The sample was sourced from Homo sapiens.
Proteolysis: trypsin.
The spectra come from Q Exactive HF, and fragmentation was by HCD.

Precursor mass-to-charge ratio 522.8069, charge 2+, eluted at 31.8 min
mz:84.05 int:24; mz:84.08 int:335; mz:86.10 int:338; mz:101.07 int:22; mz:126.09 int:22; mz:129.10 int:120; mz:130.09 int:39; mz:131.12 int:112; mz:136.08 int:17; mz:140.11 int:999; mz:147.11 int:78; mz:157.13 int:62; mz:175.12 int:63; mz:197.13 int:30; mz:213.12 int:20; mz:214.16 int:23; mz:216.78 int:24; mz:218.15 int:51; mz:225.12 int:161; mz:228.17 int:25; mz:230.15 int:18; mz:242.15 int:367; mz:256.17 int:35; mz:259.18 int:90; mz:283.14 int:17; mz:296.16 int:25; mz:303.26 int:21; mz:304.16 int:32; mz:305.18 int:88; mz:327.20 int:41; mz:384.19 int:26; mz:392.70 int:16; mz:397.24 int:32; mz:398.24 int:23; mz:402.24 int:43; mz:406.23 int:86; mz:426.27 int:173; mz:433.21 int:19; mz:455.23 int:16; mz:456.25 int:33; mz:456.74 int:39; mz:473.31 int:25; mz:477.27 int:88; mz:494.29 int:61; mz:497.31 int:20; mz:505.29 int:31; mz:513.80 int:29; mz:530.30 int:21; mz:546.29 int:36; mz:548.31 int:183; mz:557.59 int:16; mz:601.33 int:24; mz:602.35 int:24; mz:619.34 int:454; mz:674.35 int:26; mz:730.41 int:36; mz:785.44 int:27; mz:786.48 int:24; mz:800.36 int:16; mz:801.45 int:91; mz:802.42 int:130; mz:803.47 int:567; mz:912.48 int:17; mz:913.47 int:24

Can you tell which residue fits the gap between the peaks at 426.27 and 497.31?
The peaks are 71.04 apart, matching alanine (A) with residue mass 71.04.

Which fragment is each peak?
147.11: y1
218.15: y2
305.18: y3
406.23: y4
477.27: y5
548.31: y6
619.34: y7
803.47: y8
402.24: y8^2
494.29: y9^2
242.15: b2
426.27: b3
497.31: b4
129.10: y1-18
130.09: y1-17
601.33: y7-18
225.12: b2-17
214.16: a2
513.80: precursor-18^2
228.17: int. K[Propionyl]A-28
256.17: int. K[Propionyl]A
327.20: int. K[Propionyl]AA
398.24: int. K[Propionyl]AAA
84.08: imm(K-17)

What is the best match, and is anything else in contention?
GK[Propionyl]K[Propionyl]AAATSAK
P(correct): 90%
Not ruled out: none close

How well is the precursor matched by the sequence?
The calculated m/z comes out at 522.8060, for an error of +1.7 ppm.

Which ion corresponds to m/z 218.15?
m/z 218.15 corresponds to y2, i.e. the last 2 residues (AK), charge 1+.